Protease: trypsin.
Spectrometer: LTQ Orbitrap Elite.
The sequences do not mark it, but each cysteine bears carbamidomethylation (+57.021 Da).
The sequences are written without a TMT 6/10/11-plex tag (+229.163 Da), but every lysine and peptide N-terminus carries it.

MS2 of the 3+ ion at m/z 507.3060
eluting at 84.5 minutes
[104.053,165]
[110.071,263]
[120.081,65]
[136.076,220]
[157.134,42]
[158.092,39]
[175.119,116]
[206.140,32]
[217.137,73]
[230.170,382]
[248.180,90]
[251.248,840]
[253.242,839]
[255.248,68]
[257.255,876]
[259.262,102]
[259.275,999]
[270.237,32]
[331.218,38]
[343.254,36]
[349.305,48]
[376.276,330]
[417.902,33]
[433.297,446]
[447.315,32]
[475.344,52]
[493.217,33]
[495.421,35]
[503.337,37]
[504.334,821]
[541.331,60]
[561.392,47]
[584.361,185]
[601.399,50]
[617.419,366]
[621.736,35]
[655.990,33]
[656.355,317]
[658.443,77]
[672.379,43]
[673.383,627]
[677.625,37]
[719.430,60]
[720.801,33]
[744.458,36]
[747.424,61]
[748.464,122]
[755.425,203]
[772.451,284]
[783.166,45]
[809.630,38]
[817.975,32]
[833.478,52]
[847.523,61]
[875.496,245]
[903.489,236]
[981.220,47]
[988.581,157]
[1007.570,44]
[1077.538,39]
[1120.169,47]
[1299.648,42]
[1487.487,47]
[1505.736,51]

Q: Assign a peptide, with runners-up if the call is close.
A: RATDVMLAGK [almost certain, 99%]

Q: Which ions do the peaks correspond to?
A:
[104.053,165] [immonium M]
[110.071,263] [?]
[120.081,65] [?]
[136.076,220] [?]
[157.134,42] [?]
[158.092,39] [?]
[175.119,116] [?]
[206.140,32] [?]
[217.137,73] [?]
[230.170,382] [intact tag]
[248.180,90] [?]
[251.248,840] [?]
[253.242,839] [?]
[255.248,68] [?]
[257.255,876] [?]
[259.262,102] [?]
[259.275,999] [?]
[270.237,32] [?]
[331.218,38] [?]
[343.254,36] [?]
[349.305,48] [?]
[376.276,330] [y1]
[417.902,33] [?]
[433.297,446] [y2]
[447.315,32] [?]
[475.344,52] [?]
[493.217,33] [?]
[495.421,35] [?]
[503.337,37] [?]
[504.334,821] [y3]
[541.331,60] [b3-17]
[561.392,47] [?]
[584.361,185] [?]
[601.399,50] [?]
[617.419,366] [y4]
[621.736,35] [?]
[655.990,33] [?]
[656.355,317] [b4-17]
[658.443,77] [?]
[672.379,43] [?]
[673.383,627] [b4]
[677.625,37] [?]
[719.430,60] [?]
[720.801,33] [?]
[744.458,36] [a5]
[747.424,61] [?]
[748.464,122] [y5]
[755.425,203] [b5-17]
[772.451,284] [b5]
[783.166,45] [?]
[809.630,38] [?]
[817.975,32] [?]
[833.478,52] [?]
[847.523,61] [y6]
[875.496,245] [a6]
[903.489,236] [b6]
[981.220,47] [?]
[988.581,157] [?]
[1007.570,44] [?]
[1077.538,39] [?]
[1120.169,47] [?]
[1299.648,42] [?]
[1487.487,47] [?]
[1505.736,51] [?]

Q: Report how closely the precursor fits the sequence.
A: The m/z should be 507.3059 in theory, so the error is +0.3 ppm.

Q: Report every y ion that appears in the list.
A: y1, y2, y3, y4, y5 and y6.